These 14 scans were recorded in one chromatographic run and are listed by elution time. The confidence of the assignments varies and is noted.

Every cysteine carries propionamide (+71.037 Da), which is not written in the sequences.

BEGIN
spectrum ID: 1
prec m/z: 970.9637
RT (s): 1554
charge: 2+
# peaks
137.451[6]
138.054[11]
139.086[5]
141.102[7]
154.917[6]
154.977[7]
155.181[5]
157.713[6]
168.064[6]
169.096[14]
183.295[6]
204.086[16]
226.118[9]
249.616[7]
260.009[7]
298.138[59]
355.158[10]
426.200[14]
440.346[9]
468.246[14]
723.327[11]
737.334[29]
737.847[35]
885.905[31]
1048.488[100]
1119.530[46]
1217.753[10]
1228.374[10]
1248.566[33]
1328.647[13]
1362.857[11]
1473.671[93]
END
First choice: VAPAEPQEAPDSTAAGGSASK - 90%
Stretches of unproven order: V1-A2, P3-E5, P6-Q7, P10-K21
Peak identities: y12 (1048.488), y13 (1119.530), y14 (1248.566), y16 (1473.671), y16²⁺ (737.334), y19²⁺ (885.905), b5 (468.246), internal AP-CO (141.102), internal AP (169.096), internal PQ (226.118), internal PAE (298.138), internal EPQ (355.158), internal AEPQ (426.200)

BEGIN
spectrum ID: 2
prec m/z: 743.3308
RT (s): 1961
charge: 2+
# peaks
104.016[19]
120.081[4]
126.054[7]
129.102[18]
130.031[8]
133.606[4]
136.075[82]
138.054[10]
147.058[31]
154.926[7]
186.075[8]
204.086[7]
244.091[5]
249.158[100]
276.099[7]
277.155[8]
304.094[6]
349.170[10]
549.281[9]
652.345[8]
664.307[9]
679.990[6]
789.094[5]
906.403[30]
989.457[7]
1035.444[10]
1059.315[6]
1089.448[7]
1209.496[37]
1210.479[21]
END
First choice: YICENQDSIS[+27.9949]SK - 40%; or YICENQDSISS[+27.9949]K - 40%
Positional isomers that this scan does not fully resolve.
Protein match: Albumin (ALB, P02768)
Peak identities under the best match: y3 (349.170), y5 (549.281), y6 (664.307), y8 (906.403), y9 (1035.444), y10 (1209.496), b2 (277.155), y1-H2O (129.102), a2 (249.158), internal EN (244.091), internal CE-CO (276.099), internal CE (304.094), Imm-Y (136.075)

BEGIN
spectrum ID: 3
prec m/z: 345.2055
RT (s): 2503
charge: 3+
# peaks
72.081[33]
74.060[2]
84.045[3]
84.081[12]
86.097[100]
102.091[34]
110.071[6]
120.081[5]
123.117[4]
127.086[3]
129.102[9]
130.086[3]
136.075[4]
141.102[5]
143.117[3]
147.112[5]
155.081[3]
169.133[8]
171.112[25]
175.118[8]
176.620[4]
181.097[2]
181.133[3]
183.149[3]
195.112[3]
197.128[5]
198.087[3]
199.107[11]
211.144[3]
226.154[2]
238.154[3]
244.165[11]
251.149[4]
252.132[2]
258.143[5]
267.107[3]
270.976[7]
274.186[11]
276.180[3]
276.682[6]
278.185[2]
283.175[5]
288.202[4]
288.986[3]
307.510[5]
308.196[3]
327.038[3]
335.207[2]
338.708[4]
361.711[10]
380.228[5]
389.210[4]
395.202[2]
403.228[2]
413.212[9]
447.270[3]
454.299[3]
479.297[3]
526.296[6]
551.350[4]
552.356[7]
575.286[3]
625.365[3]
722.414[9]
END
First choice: IPTPVIHT[+27.9949]K - 90%
Protein match: Creatine kinase U-type, mitochondrial (CKMT1A, P12532)
Stretches of unproven order: H7-T8
Peak identities: y1 (147.112), y1²⁺ (74.060), y3 (413.212), y4 (526.296), y5 (625.365), y6 (722.414), y6²⁺ (361.711), y8³⁺ (307.510), b2 (211.144), y1-H2O (129.102), y1-NH3 (130.086), y2-H2O (258.143), y3-H2O (395.202), y7-H2O²⁺ (403.228), a2 (183.149), internal PV-CO (169.133), internal PT-CO (171.112), internal PT-H2O (181.097), internal PV (197.128), internal PT (199.107), internal IH (251.149), internal HT[+27.9949] (267.107), internal PVIH (447.270), Imm-V (72.081), Imm-K-NH3 (84.081), Imm-L/I (86.097), Imm-H (110.071)

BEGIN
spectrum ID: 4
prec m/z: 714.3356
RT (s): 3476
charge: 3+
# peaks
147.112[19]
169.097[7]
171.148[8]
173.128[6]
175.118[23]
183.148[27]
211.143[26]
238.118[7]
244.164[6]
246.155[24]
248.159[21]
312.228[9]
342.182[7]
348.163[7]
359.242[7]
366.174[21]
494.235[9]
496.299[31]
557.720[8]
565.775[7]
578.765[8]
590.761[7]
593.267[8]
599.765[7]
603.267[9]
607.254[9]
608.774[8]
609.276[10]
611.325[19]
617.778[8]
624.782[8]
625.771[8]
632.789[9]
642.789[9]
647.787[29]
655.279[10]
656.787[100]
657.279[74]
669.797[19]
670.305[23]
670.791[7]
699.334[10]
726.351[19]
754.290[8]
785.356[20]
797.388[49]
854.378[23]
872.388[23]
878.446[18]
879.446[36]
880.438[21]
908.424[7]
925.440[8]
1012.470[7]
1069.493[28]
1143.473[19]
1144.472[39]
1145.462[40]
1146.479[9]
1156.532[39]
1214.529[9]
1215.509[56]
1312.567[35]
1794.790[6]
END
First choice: N[+0.9840]LHQSGFSLSGSQADDHIAR - 95%
Protein match: Dihydropyrimidinase-related protein 4 (DPYSL4, O14531)
Stretches of unproven order: N1-H3, S5-F7
Peak identities: y1 (175.118), y2 (246.155), y3 (359.242), y4 (496.299), y5 (611.325), y6 (726.351), y7 (797.388), y8 (925.440), y9 (1012.470), y10 (1069.493), y11 (1156.532), y11²⁺ (578.765), b3 (366.174), b4 (494.235), b7 (785.356), b8 (872.388), b12²⁺ (608.774), y8-NH3 (908.424), y13-NH3²⁺ (670.305), b3-H2O (348.163), b8-H2O (854.378), b14-H2O²⁺ (699.334), b12²⁺ M+1 (609.276)

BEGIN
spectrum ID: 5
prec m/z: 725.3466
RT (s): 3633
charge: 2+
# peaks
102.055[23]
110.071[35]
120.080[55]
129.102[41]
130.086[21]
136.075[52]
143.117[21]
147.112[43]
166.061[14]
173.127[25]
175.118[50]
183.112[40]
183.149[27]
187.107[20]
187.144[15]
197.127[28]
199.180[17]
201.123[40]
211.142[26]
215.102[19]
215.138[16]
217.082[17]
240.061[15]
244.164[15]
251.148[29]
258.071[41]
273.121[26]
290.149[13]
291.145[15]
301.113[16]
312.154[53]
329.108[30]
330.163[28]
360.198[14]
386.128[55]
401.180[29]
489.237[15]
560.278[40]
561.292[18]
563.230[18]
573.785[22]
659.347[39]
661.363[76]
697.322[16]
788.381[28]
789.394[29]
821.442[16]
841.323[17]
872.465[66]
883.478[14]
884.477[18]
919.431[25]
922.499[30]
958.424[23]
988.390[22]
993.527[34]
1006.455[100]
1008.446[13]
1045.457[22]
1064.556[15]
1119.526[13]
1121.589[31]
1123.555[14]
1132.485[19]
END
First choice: [+27.9949]-DNAGAATEEFIKR - 55%
Peak identities: y1 (175.118), y6 (821.442), y7 (922.499), y8 (993.527), y9 (1064.556), y10 (1121.589), y10²⁺ (561.292), b2 (258.071), b3 (329.108), b4 (386.128), b2-H2O (240.061), a3 (301.113), Imm-E (102.055), Imm-F (120.080)

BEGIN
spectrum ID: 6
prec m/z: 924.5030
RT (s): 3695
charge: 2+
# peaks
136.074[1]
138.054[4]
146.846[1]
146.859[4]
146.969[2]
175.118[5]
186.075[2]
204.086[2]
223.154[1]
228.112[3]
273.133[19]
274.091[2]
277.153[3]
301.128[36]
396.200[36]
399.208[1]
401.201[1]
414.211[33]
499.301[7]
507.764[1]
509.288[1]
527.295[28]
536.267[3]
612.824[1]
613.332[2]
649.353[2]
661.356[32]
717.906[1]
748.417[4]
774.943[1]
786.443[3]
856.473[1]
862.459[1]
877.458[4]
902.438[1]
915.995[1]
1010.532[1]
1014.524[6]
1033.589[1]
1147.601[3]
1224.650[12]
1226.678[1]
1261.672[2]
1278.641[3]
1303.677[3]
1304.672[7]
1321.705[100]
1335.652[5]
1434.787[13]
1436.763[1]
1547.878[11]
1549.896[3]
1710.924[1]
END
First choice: HYLLPPIHEVIHSHR - 99%
Protein match: Hyaluronan and proteoglycan link protein 2 (HAPLN2, Q9GZV7)
Stretches of unproven order: P6-I7, S13-H14
Peak identities: y1 (175.118), y3 (399.208), y4 (536.267), y5 (649.353), y6 (748.417), y7 (877.458), y8 (1014.524), y8²⁺ (507.764), y10 (1224.650), y10²⁺ (612.824), y11 (1321.705), y11²⁺ (661.356), y12 (1434.787), y12²⁺ (717.906), y13 (1547.878), y14 (1710.924), b2 (301.128), b3 (414.211), b4 (527.295), y11-NH3 (1304.672), b3-H2O (396.200), b4-H2O (509.288), a2 (273.133), a4 (499.301), prec-NH3²⁺ (915.995), internal YL (277.153), Imm-Y (136.074)

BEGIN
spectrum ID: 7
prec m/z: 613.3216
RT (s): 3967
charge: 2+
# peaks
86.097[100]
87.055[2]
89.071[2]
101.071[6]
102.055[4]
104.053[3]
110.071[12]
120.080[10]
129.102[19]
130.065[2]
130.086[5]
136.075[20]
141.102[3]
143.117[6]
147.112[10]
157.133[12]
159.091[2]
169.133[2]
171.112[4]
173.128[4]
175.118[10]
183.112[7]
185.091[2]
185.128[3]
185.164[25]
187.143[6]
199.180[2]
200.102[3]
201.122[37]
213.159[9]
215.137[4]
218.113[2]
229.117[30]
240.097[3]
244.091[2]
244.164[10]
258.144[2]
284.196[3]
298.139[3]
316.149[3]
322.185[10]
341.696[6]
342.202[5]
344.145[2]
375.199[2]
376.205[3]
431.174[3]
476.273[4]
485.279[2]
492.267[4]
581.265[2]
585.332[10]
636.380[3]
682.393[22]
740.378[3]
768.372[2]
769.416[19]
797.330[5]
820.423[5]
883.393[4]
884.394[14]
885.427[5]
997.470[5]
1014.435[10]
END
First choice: LDIDSPPIT[+27.9949]AR - 85%
Protein match: Pyruvate kinase PKM (PKM, P14618)
Stretches of unproven order: L1-D2, P7-I8, T9-A10
Peak identities: y1 (175.118), y3 (375.199), y5 (585.332), y6²⁺ (341.696), y7 (769.416), b2 (229.117), b3 (342.202), y7-H2O²⁺ (376.205), a2 (201.122), internal SP (185.091), internal IDS-H2O (298.139), internal IDS (316.149), internal DID (344.145), internal DIDS (431.174), Imm-L/I (86.097)

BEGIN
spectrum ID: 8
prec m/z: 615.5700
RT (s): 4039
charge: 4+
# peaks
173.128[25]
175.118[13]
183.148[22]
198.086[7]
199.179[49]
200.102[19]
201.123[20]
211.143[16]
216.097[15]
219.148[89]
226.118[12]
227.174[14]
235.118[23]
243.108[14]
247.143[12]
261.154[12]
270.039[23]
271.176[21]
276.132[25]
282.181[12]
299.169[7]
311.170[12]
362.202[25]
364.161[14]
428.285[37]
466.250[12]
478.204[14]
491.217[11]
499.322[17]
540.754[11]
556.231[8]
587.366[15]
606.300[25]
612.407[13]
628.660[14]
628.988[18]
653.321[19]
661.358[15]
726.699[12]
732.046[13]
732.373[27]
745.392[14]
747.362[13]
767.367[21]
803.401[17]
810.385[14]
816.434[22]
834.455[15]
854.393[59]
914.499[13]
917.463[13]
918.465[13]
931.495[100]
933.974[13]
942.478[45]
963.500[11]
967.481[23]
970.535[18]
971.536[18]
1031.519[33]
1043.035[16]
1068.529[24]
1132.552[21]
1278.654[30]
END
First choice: VFQSLPHENKPLTLSNYQTNK with an M+1 precursor - 35%; or VFQ[+0.9840]SLPHENKPLTLSNYQTNK - 30%; or VFQSLPHEN[+0.9840]KPLTLSNYQTNK - 25%
Protein match: Cystatin-B (CSTB, P04080)
Peak identities under the best match: y2 (261.154), y3 (362.202), y5 (653.321), y6 (767.367), y7 (854.393), y8 (967.481), y9 (1068.529), y11 (1278.654), y16²⁺ (942.478), y16³⁺ (628.660), b2 (247.143), y16-NH3²⁺ (933.974), a2 (219.148), internal PHE (364.161), internal PHEN (478.204), internal PHENK (606.300)

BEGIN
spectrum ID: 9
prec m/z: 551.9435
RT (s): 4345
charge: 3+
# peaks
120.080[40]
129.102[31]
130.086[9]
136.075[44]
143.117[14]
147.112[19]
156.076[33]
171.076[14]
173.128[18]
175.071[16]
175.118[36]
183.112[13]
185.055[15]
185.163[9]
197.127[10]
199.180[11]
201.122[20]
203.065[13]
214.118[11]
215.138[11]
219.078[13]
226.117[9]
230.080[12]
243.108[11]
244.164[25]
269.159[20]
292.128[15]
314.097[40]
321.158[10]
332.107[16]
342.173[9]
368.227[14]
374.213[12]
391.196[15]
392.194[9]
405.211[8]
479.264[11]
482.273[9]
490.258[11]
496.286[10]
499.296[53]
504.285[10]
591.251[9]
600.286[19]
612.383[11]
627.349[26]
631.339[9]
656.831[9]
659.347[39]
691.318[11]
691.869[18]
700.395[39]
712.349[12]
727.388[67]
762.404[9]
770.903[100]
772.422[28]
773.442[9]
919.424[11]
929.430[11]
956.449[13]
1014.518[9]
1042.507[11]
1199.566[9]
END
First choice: VNQIGSVTEAIQACK, carrying a sodium ion in place of a proton (+21.982 Da) at an undetermined site - 40%
Peak identities: y1 (147.112), y2 (321.158), y3 (392.194), y8 (956.449), y11 (1199.566), y11²⁺ (600.286), y12²⁺ (656.831), b2 (214.118), b3 (342.173), y1-H2O (129.102), y1-NH3 (130.086), y13-NH3²⁺ (712.349)

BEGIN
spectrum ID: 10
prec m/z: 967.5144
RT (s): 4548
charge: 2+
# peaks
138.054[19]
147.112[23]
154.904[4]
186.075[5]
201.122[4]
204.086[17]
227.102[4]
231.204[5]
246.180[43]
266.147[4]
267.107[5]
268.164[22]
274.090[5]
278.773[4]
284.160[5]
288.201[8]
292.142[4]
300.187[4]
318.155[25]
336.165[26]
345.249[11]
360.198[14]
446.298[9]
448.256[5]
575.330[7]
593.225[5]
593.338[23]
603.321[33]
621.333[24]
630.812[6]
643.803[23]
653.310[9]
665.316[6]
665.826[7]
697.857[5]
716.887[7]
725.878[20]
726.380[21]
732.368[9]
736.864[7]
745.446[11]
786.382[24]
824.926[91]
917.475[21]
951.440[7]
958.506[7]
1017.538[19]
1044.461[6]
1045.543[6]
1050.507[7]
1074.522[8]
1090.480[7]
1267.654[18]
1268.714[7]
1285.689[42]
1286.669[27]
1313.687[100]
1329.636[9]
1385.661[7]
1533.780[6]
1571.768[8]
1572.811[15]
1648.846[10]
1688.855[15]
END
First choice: VSVPTHPEAVGDAS[+27.9949]LTVVK - 75%; or VSVPTHPEAVGDASLT[+27.9949]VVK - 10%
Positional isomers that this scan does not fully resolve.
Protein match: Versican core protein (VCAN, P13611)
Peak identities under the best match: y1 (147.112), y2 (246.180), y3 (345.249), y4 (446.298), y7 (745.446), y13 (1313.687), y14²⁺ (725.878), y16 (1648.846), y16²⁺ (824.926), b6 (621.333), b10 (1017.538), b13²⁺ (630.812), b17 (1688.855), y15-H2O (1533.780), b3-H2O (268.164), b6-H2O (603.321), b16-H2O (1571.768), b16-H2O²⁺ (786.382), a6 (593.338), prec-H2O²⁺ (958.506), internal TV (201.122), internal PE (227.102), internal SVP-H2O (266.147), internal SVP (284.160), internal PTH-H2O (318.155), internal PTH (336.165), y14²⁺ M+1 (726.380)

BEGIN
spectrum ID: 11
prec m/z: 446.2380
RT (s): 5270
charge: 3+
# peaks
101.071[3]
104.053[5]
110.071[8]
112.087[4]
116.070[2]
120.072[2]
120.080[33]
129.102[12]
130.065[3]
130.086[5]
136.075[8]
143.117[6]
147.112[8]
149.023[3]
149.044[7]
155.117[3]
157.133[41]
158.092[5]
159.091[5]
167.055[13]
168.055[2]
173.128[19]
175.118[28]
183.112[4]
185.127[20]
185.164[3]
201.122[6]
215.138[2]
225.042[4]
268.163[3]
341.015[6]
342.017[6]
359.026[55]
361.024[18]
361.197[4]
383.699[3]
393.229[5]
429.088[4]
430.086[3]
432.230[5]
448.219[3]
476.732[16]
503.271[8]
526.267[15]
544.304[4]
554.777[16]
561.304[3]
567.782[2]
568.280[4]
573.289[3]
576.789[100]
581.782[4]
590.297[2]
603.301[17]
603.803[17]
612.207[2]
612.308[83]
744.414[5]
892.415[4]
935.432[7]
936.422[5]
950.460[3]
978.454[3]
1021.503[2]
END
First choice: LATVGELQAAWR with a sodium ion in place of a proton (+21.982 Da); the site is not settled - 90%
Protein match: Versican core protein (VCAN, P13611)
Peak identities: y1 (175.118), y2 (361.197), y3 (432.230), y4 (503.271), y6 (744.414), y7²⁺ (448.219), y8²⁺ (476.732), y9²⁺ (526.267), y10²⁺ (576.789), y11²⁺ (612.308), b2 (185.127), y1-NH3 (158.092), y8-NH3 (935.432), y10-H2O²⁺ (567.782), y10-NH3²⁺ (568.280), y11-H2O²⁺ (603.301), b3-H2O (268.163), a2 (157.133), internal TV-CO (173.128), internal TV-H2O (183.112), internal TV (201.122), Imm-Q (101.071), Imm-R-NH3 (112.087), Imm-W (159.091), y11-H2O²⁺ M+1 (603.803)

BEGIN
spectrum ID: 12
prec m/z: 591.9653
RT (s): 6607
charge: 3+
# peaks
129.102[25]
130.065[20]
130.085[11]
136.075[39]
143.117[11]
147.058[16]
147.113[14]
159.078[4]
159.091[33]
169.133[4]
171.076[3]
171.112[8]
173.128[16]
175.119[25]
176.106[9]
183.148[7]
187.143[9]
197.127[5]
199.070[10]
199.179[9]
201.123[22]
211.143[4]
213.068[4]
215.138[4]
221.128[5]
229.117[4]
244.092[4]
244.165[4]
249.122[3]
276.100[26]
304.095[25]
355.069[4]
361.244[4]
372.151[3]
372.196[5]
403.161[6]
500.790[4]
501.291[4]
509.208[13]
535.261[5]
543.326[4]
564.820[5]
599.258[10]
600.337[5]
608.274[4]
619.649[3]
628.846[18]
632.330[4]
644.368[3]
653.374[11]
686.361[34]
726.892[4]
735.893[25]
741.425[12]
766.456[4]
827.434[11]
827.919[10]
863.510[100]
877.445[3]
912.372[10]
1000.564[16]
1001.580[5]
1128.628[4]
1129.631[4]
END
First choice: CEVN[+0.9840]GAGAHPLFAFLR - 90%
Protein match: Glutathione peroxidase 1 (GPX1, P07203)
Stretches of unproven order: C1-E2, G7-A8, F12-L15
Peak identities: y1 (175.119), y5 (653.374), y6 (766.456), y7 (863.510), y8 (1000.564), y8²⁺ (500.790), y10 (1128.628), y10²⁺ (564.820), y11²⁺ (600.337), y12²⁺ (628.846), y13²⁺ (686.361), y14²⁺ (735.893), b2 (304.095), b3 (403.161), a1 (147.058), a2 (276.100), internal PL-CO (183.148), internal EV-CO (201.123), internal PL (211.143), internal EV (229.117), internal N[+0.9840]GA (244.092), y8²⁺ M+1 (501.291), y10 M+1 (1129.631)

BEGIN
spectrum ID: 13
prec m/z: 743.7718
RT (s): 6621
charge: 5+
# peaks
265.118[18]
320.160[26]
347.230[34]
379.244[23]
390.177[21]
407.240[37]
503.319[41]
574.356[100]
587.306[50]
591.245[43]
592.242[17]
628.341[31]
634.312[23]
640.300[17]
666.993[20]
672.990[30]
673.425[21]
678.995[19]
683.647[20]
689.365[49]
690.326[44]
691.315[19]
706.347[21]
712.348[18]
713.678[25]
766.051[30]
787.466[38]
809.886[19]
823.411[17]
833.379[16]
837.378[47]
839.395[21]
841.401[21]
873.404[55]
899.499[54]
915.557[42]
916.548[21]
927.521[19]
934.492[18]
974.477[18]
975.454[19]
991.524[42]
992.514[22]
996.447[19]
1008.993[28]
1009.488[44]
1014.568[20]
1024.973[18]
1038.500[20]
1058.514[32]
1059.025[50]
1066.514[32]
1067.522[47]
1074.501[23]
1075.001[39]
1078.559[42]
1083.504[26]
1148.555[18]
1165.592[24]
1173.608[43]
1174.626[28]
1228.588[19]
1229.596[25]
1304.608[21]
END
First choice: LGVHPLSCHGW[+15.9949]VLGEHGDSSVPVWSGM[+15.9949]NVAGVSLK - 15%; or LGVHPLSCHGWVLGEHGDSSVPVW[+15.9949]SGM[+15.9949]NVAGVSLK - 15%; or LGVHP[+15.9949]LSCHGWVLGEHGDSSVPVWSGM[+15.9949]NVAGVSLK - 5%; or LGVHPLSCHGWVLGEHGDSSVP[+15.9949]VWSGM[+15.9949]NVAGVSLK - 5%
Positional isomers that this scan does not fully resolve.
Peak identities under the best match: y3 (347.230), y5 (503.319), y6 (574.356), y7 (673.425), y8 (787.466), y10 (991.524), y11 (1078.559), b4 (407.240), b19³⁺ (690.326), y10-CH4SO (927.521), a4 (379.244)

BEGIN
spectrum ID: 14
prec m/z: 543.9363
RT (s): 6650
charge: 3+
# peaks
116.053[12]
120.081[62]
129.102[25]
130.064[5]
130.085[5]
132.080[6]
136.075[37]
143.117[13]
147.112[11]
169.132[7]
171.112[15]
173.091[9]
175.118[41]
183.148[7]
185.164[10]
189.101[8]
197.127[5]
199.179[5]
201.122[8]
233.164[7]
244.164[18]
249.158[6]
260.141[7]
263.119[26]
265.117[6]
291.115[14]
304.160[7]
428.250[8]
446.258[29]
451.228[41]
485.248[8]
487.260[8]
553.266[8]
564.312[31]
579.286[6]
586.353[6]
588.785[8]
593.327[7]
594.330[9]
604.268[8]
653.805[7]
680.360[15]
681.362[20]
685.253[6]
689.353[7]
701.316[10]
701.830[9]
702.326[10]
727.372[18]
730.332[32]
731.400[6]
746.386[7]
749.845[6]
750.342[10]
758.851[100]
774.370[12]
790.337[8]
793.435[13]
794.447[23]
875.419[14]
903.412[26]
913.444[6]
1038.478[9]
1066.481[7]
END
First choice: unknown

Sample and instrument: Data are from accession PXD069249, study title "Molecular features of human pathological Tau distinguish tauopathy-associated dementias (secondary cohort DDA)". Species of origin: Homo sapiens. Pathological Tau was isolated from post-mortem brain tissue of people with different tauopathies to find disease-specific molecular features. This subset compares progressive supranuclear palsy, corticobasal degeneration and Pick's disease in one brain region (Brodmann area 39). The sample: material: brain tissue, Brodmann area 39; extract: sarkosyl-insoluble fraction; clinical group: corticobasal degeneration. The protease used was trypsin. For these measurements the instrument was Q Exactive HF and fragmentation was done by HCD.